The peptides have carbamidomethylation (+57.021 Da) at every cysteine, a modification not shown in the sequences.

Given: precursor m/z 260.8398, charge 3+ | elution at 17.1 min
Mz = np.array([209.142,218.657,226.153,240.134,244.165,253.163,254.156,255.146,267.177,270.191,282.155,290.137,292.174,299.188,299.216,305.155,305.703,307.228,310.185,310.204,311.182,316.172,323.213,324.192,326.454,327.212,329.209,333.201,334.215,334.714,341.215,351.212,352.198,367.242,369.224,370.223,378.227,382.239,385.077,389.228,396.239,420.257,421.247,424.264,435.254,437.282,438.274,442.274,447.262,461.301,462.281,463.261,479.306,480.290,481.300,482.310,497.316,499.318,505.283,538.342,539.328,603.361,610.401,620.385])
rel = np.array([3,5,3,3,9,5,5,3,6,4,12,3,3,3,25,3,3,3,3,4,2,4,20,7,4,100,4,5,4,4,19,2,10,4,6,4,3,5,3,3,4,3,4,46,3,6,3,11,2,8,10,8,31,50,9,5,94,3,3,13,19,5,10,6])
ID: LGIRPPK, almost certain
Modifications: none
Molecular formula: C36H65N11O8
Precursor error: -5.4 ppm
Cleavages seen: 5 of 6
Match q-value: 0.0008
Protein match: Tail terminator (18, Q9B0A3)
Protein positions: 141-147
Protein's organism: Mycobacterium phage
Neutral mass: 779.498 Da
Residues whose order the peaks leave open: P6-K7
Fragment annotation: y2 (244.165); y3 (341.215); y4 (497.316); y5 (610.401); y5²⁺ (305.703); y6²⁺ (334.215); y2-H2O (226.153); y3-NH3 (324.192); y4-H2O (479.306); y4-NH3 (480.290); internal GIR (327.212); internal RPP (351.212); internal IRP (367.242); internal GIRP (424.264)

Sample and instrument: Derived from Mycobacterium phage Bxb1. Sample conditions: material: purified phage particles; extract: SDS lysate, S-trap tryptic digest. Peptides were generated by digestion with trypsin. These spectra were measured on timsTOF Pro 2.